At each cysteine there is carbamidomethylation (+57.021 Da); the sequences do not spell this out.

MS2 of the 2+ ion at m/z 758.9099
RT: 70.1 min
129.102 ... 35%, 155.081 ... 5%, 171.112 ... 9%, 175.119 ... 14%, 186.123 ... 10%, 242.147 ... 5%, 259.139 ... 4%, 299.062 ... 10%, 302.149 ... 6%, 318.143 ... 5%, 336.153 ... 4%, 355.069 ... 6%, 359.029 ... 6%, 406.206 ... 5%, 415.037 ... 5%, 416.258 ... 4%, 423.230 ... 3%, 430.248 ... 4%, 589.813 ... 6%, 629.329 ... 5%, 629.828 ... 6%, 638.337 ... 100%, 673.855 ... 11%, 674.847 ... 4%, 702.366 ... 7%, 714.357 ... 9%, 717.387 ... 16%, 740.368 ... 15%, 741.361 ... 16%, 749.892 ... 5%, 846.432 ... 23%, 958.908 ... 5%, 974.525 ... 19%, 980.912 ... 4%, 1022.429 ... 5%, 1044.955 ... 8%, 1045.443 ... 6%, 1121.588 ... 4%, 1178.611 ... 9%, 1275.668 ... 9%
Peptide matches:
* LGAPGFKETAEALGR: confident
Mods: none | Chemical formula: C67H109N19O21 | Calculated mass: 1515.8045 Da | Mass error: +0.5 ppm | Cleavages seen: 10 of 14 | Observed mass: 1515.805 Da
Interpreted peaks: 175.119 is y1 | 416.258 is y4 | 717.387 is y7 | 846.432 is y8 | 974.525 is y9 | 1121.588 is y10 | 1178.611 is y11 | 589.813 is y11^2 | 1275.668 is y12 | 638.337 is y12^2 | 673.855 is y13^2 | 702.366 is y14^2 | 171.112 is b2 | 242.147 is b3 | 629.329 is y12-H2O^2 | 629.828 is y12-NH3^2 | 155.081 is internal PG | 302.149 is internal PGF

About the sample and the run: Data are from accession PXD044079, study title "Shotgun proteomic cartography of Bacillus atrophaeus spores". The sample originates from Bacillus atrophaeus ATCC 9372. The sample: strain: ATCC 9372; material: spores; extract: SDS-PAGE single band, trypsin digest. Digestion of the proteins employed trypsin. Mass spectrometer: Q Exactive HF.